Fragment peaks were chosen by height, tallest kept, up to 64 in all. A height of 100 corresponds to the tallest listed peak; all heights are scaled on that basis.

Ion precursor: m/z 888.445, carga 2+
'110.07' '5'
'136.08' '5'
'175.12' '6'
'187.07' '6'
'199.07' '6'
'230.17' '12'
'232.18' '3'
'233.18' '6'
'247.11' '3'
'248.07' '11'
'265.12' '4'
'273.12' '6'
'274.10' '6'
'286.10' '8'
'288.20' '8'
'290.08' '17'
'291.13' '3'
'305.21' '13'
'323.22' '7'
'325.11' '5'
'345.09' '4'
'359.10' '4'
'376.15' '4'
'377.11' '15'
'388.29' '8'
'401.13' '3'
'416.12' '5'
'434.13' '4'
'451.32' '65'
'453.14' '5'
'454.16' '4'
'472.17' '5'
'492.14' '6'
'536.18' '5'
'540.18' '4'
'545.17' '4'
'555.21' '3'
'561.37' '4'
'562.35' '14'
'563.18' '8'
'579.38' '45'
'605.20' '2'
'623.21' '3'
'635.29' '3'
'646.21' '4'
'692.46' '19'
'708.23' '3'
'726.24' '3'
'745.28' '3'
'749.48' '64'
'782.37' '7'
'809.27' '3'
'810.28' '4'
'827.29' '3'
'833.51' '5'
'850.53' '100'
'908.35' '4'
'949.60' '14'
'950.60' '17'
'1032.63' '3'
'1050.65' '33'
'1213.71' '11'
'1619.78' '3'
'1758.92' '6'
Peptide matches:
1) ADSC[Carbamidomethyl]EYTVTGLQK[TMTpro], probability 0.99
Mods: carbamidomethylation on C4 and a TMTpro tag on K13 | Share of listed intensity explained: 78% | Cleavages seen: 11 of 12 | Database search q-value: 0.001 | Protein: Titin (TTN, A0A9F5I8Y1) | Location: 12435-12447 | Taxon: Python bivittatus
Fragment ions:
'110.07' '5' unassigned
'136.08' '5' Imm-Y
'175.12' '6' unassigned
'187.07' '6' b2
'199.07' '6' unassigned
'230.17' '12' unassigned
'232.18' '3' unassigned
'233.18' '6' unassigned
'247.11' '3' int. YT-H2O
'248.07' '11' int. SC[Carbamidomethyl]
'265.12' '4' int. YT
'273.12' '6' unassigned
'274.10' '6' b3
'286.10' '8' unassigned
'288.20' '8' unassigned
'290.08' '17' int. C[Carbamidomethyl]E
'291.13' '3' unassigned
'305.21' '13' whole tag
'323.22' '7' unassigned
'325.11' '5' unassigned
'345.09' '4' unassigned
'359.10' '4' int. SC[Carbamidomethyl]E-H2O
'376.15' '4' unassigned
'377.11' '15' int. SC[Carbamidomethyl]E
'388.29' '8' unassigned
'401.13' '3' unassigned
'416.12' '5' b4-H2O
'434.13' '4' b4
'451.32' '65' y1
'453.14' '5' int. C[Carbamidomethyl]EY
'454.16' '4' unassigned
'472.17' '5' unassigned
'492.14' '6' int. DSC[Carbamidomethyl]E
'536.18' '5' unassigned
'540.18' '4' int. SC[Carbamidomethyl]EY
'545.17' '4' b5-H2O
'555.21' '3' unassigned
'561.37' '4' y2-H2O
'562.35' '14' y2-NH3
'563.18' '8' b5
'579.38' '45' y2
'605.20' '2' unassigned
'623.21' '3' unassigned
'635.29' '3' unassigned
'646.21' '4' unassigned
'692.46' '19' y3
'708.23' '3' b6-H2O
'726.24' '3' b6
'745.28' '3' unassigned
'749.48' '64' y4
'782.37' '7' unassigned
'809.27' '3' b7-H2O
'810.28' '4' unassigned
'827.29' '3' b7
'833.51' '5' y5-NH3
'850.53' '100' y5
'908.35' '4' b8-H2O
'949.60' '14' y6
'950.60' '17' y6+i
'1032.63' '3' y7-H2O
'1050.65' '33' y7
'1213.71' '11' y8
'1619.78' '3' unassigned
'1758.92' '6' unassigned

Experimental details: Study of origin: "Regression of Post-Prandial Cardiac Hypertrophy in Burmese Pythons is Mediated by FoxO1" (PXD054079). Sampled organism(s): Python bivittatus. Sample conditions: material: heart ventricle tissue; mixed: pooled feeding timepoints (TMT multiplex). Enzyme used for proteolysis: trypsin. The data come from Q Exactive HF-X. Processing: isotope clusters collapsed and converted to charge 1; other peaks left as measured.